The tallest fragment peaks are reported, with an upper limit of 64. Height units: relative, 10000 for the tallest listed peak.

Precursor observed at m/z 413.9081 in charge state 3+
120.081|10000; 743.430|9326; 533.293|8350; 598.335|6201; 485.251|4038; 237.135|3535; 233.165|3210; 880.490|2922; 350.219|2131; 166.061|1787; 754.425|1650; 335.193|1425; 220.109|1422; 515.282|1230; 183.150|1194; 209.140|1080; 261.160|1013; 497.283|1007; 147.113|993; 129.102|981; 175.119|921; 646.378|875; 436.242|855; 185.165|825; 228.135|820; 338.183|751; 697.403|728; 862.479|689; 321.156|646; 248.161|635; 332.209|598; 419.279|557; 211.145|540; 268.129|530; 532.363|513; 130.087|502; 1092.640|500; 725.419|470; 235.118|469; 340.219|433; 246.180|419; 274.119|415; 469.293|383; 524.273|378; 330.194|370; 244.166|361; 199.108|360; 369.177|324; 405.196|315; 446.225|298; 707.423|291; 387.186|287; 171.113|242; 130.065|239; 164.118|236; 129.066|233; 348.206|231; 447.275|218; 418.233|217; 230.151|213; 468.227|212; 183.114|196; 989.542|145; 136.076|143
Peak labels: 120.08 -> F immonium, 129.10 -> y1-H2O+, 130.09 -> y1-NH3+, 147.11 -> y1+, 171.11 -> PT-CO internal, 183.15 -> PL-CO internal, 199.11 -> PT internal, 209.14 -> VH-CO internal, 211.15 -> PL internal, 230.15 -> y2-H2O+, 233.17 -> a2+, 235.12 -> HP internal, 237.14 -> VH internal, 248.16 -> y2+, 261.16 -> b2+, 335.19 -> y3+, 348.21 -> HPL internal, 350.22 -> LVH internal, 387.19 -> PTST internal, 418.23 -> y4-H2O+, 436.24 -> y4+, 447.28 -> LVHP internal, 469.29 -> a4+, 497.28 -> b4+, 515.28 -> y5-H2O+, 533.29 -> y5+, 646.38 -> y6+, 707.42 -> b6+, 725.42 -> y7-H2O+, 743.43 -> y7+, 862.48 -> y8-H2O+, 880.49 -> y8+, 1092.64 -> y10+
Possible sequences:
1. FLVHPLPTSTK (0.99)
PTMs: none; Molecular formula: C59H94N14O15; Intensity explained: 68%; Species: Trichoplusia ni

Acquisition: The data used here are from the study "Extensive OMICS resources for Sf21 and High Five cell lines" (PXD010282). The study's record names Spodoptera frugiperda and Trichoplusia ni. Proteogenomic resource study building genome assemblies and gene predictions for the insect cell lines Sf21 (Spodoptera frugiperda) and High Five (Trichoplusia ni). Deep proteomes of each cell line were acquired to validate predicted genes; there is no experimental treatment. Sample details: strain: High Five; material: cells; extract: tryptic peptides, high pH reversed-phase prefractionated; method: MaxQuant Andromeda peak list, HCD FTMS. The digesting enzyme was trypsin. The software merged each recognised isotope cluster into one peak at charge 1.